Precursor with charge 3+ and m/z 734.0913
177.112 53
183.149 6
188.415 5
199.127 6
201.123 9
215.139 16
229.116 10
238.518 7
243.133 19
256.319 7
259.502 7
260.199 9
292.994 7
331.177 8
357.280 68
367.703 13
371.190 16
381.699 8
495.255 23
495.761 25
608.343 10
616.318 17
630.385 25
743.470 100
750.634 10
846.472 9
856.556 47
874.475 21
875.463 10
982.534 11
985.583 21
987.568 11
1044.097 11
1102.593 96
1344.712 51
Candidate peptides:
  IPLNEHGLLDLEILEQILK (99%)
Calculated monoisotopic mass: 2199.2515 Da | Bond coverage: 9 of 18 | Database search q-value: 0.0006 | Order not shown by the fragments: P2-L8, E15-I17, L18-K19
Identified fragments:
a(2): 183.149
int. LE-CO: 215.139
int. LE: 243.133
y(2): 260.199
b(11) 2+: 608.343
y(5): 630.385
y(6): 743.470
y(7): 856.556
b(8): 874.475
b(9): 987.568
y(18) 2+: 1044.097
b(10): 1102.593
b(12): 1344.712

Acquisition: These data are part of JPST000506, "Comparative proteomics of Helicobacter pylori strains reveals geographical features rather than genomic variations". Sample details: organism: Helicobacter pylori. Enzyme: trypsin.